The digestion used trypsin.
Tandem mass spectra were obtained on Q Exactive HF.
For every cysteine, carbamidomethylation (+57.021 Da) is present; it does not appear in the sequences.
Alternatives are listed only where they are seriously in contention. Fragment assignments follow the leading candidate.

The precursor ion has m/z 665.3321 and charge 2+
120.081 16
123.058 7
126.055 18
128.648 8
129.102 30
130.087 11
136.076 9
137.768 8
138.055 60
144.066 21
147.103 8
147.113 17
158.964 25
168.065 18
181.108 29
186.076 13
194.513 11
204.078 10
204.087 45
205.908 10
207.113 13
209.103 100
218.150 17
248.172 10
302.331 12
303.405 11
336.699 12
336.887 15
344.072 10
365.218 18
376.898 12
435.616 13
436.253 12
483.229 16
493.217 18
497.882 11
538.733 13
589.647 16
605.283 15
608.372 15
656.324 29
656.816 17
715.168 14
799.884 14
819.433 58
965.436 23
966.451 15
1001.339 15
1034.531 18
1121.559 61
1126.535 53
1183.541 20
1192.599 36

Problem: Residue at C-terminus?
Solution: It is lysine (K).

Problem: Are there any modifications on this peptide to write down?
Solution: No, nothing to report.

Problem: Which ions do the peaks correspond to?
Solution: {"147.113": "y1", "218.150": "y2", "365.218": "y3", "436.253": "y4", "819.433": "y9", "1034.531": "y11", "1121.559": "y12", "1192.599": "y13", "209.103": "b2", "965.436": "b11", "483.229": "b11(2+)", "1183.541": "b13", "129.102": "y1-18", "130.087": "y1-17", "493.217": "b5-18", "181.108": "a2", "656.324": "parent-18(2+)", "656.816": "parent-17(2+)", "120.081": "imm. F"}

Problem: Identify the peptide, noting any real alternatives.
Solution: HASNTPGSAAAFAK
Match confidence: 99%
Could also be: none close